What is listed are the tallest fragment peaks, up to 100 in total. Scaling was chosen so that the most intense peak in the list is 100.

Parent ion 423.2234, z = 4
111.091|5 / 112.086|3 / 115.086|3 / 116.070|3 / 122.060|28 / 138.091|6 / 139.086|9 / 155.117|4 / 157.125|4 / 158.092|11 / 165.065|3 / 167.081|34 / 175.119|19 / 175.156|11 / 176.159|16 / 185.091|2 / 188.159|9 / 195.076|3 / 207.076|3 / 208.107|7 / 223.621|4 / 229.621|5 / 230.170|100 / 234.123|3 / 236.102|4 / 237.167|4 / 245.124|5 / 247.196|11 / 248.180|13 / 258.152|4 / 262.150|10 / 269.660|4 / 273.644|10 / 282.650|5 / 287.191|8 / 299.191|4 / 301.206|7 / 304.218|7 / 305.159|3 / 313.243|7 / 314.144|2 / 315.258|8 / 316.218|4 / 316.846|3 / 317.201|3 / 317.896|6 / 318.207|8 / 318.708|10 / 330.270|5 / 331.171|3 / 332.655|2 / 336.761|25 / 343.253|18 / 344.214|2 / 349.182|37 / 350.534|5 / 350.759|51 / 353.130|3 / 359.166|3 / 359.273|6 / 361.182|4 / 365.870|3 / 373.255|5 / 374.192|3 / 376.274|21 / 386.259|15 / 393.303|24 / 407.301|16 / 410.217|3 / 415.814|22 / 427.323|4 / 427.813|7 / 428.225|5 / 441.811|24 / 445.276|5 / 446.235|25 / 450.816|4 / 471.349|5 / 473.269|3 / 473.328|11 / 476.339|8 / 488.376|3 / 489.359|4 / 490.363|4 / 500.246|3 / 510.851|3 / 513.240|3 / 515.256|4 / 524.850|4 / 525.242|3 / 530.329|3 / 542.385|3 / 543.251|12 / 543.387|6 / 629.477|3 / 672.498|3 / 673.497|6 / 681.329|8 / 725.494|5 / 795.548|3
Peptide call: [TMT6plex]-LK[TMT6plex]LS[Phospho]PS[Phospho]PSSR
Confidence: 99%
Modified residues: a TMT 6/10/11-plex tag on the N-terminus, a TMT 6/10/11-plex tag on K2, phosphorylation on S4 and phosphorylation on S6; Monoisotopic mass: 1688.8669 Da; Measured neutral mass: 1688.864 Da; Residues the ladder does not order: S4-S6
Ion assignments: 112.086 is Imm-R-NH3; 158.092 is y1-NH3; 175.119 is y1; 223.621 is y4++; 230.170 is whole tag; 245.124 is y2-NH3; 262.150 is y2; 315.258 is a1; 331.171 is y3-H2O; 343.253 is b1; 349.182 is y3; 350.759 is b2++; 407.301 is b3++; 428.225 is y4-H2O; 441.811 is b4-H3PO4++; 446.235 is y4; 515.256 is y5-H3PO4

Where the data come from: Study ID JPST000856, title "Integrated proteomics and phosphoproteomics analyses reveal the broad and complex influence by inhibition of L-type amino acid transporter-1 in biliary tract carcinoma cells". The sample was prepared from Homo sapiens. Sample details: strain: KKU-213; material: biliary tract cancer cells; extract: IMAC phosphopeptide enrichment. The digest was prepared with trypsin. Spectra were acquired on Q Exactive.